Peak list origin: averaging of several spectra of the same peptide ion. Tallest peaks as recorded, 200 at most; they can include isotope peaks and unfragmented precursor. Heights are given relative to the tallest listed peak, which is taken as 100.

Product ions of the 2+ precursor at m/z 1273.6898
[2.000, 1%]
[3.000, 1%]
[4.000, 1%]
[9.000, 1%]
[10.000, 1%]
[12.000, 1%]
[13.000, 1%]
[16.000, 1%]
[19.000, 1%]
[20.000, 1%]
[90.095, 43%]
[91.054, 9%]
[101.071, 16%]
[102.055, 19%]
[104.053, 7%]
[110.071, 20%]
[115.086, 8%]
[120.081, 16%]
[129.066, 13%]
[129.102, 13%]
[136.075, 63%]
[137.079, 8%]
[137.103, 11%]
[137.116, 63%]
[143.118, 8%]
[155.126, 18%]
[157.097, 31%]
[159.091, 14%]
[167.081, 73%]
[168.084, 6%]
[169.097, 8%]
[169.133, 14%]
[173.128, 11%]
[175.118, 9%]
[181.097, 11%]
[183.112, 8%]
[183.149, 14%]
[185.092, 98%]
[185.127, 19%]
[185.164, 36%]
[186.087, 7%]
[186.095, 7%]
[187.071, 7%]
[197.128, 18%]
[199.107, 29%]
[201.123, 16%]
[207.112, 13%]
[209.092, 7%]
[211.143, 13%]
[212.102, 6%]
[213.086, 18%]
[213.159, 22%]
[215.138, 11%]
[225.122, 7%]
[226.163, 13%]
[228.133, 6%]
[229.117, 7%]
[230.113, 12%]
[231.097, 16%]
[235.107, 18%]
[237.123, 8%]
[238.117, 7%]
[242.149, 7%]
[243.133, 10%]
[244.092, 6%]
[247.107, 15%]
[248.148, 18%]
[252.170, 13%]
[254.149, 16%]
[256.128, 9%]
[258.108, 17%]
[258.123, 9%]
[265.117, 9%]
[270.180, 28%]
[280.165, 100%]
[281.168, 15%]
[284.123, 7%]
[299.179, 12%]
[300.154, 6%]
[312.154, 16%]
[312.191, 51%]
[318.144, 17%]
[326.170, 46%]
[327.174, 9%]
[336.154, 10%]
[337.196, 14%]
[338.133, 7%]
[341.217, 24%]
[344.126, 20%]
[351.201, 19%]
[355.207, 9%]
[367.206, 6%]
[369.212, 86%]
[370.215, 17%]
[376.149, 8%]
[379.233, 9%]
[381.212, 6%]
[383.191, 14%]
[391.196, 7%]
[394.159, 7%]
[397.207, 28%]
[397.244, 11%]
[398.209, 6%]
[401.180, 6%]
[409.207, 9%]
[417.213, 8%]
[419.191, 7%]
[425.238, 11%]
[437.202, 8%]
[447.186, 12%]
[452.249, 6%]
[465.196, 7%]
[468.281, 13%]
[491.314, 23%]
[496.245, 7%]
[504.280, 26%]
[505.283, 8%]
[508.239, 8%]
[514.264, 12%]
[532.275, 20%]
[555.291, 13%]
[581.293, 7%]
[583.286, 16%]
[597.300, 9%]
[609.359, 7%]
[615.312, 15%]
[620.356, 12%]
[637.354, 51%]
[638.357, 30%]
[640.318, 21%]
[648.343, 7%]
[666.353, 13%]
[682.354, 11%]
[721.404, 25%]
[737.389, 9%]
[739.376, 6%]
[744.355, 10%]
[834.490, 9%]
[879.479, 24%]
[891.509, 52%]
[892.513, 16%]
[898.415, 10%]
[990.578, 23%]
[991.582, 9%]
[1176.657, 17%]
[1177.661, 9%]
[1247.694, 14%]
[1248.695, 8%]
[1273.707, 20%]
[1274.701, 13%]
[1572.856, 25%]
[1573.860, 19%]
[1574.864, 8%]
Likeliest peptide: VIPSIAYTEPEVAWVGLTEK[Label:13C(6)15N(2)]EAK[Label:13C(6)15N(2)]
Conf.: secure
Modified residues: a heavy SILAC label on K20 and a heavy SILAC label on K23
Chemical formula: C105[13C]12H184N22[15N]4O36
Source protein: Dihydrolipoyl dehydrogenase (lpdA, P0A9P0)
Assigned peaks: 155.126 y1; 226.163 y2; 355.207 y3; 491.314 y4; 620.356 y5; 721.404 y6; 834.490 y7; 891.509 y8; 990.578 y9; 1176.657 y10; 1247.694 y11; 1572.856 y14; 213.159 b2; 397.244 b4; 137.116 y1-H2O; 337.196 y3-H2O; 379.233 b4-H2O; 185.164 a2; 102.055 immonium E; 136.075 immonium Y; 159.091 immonium W; 137.079 immonium Y M+1; 892.513 y8 M+1; 991.582 y9 M+1; 1177.661 y10 M+1; 1248.695 y11 M+1; 1573.860 y14 M+1; 1574.864 y14 M+2

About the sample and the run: Sampled organism(s): Escherichia coli. Fragmentation = HCD.